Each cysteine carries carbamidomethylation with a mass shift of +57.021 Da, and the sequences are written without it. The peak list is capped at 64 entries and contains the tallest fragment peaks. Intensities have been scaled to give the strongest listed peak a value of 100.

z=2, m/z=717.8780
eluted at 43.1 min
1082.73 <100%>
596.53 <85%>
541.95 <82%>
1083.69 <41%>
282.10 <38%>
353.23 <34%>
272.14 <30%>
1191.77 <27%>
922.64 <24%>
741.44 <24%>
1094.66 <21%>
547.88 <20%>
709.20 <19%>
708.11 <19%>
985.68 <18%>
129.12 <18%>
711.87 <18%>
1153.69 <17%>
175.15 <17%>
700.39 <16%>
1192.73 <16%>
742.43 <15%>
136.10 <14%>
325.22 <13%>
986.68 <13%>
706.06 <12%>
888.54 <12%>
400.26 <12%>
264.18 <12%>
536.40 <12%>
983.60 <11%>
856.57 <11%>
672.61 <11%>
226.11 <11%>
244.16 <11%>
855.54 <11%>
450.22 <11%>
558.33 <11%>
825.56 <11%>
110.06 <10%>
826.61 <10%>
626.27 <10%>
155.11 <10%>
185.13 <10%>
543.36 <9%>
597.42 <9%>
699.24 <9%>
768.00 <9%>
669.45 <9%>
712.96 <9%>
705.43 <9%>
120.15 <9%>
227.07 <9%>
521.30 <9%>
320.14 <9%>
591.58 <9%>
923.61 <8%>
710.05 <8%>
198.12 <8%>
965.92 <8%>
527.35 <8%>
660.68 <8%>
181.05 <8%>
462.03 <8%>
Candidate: GSHAPPFPTPLGTR (confidence 0.99)
PTMs: none | Monoisotopic mass: 1433.7415 Da | Error: -0.1 ppm | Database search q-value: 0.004 | Neutral mass: 1433.741 Da | Residues the ladder does not order: G1-H3, P8-T9, P10-T13
Peaks accounted for:
1082.73 <100%> y10
596.53 <85%> ?
541.95 <82%> y10++
1083.69 <41%> y10 M+1
282.10 <38%> b3
353.23 <34%> b4
272.14 <30%> ?
1191.77 <27%> ?
922.64 <24%> ?
741.44 <24%> y7
1094.66 <21%> ?
547.88 <20%> ?
709.20 <19%> p-H2O++
708.11 <19%> ?
985.68 <18%> y9
129.12 <18%> ?
711.87 <18%> ?
1153.69 <17%> y11
175.15 <17%> y1
700.39 <16%> ?
1192.73 <16%> ?
742.43 <15%> y7 M+1
136.10 <14%> ?
325.22 <13%> a4
986.68 <13%> y9 M+1
706.06 <12%> ?
888.54 <12%> y8
400.26 <12%> ?
264.18 <12%> b3-H2O
536.40 <12%> ?
983.60 <11%> ?
856.57 <11%> ?
672.61 <11%> ?
226.11 <11%> ?
244.16 <11%> ?
855.54 <11%> ?
450.22 <11%> b5
558.33 <11%> ?
825.56 <11%> ?
110.06 <10%> imm(H)
826.61 <10%> ?
626.27 <10%> ?
155.11 <10%> ?
185.13 <10%> ?
543.36 <9%> y5
597.42 <9%> ?
699.24 <9%> ?
768.00 <9%> ?
669.45 <9%> ?
712.96 <9%> ?
705.43 <9%> ?
120.15 <9%> imm(F)
227.07 <9%> ?
521.30 <9%> ?
320.14 <9%> ?
591.58 <9%> ?
923.61 <8%> ?
710.05 <8%> ?
198.12 <8%> ?
965.92 <8%> ?
527.35 <8%> ?
660.68 <8%> ?
181.05 <8%> ?
462.03 <8%> ?

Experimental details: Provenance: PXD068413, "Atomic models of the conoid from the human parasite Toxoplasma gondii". Organism of origin: Toxoplasma gondii. Peptides were produced with trypsin as the protease. These spectra were measured on Orbitrap Eclipse. Fragment m/z values are accurate only to about 0.5.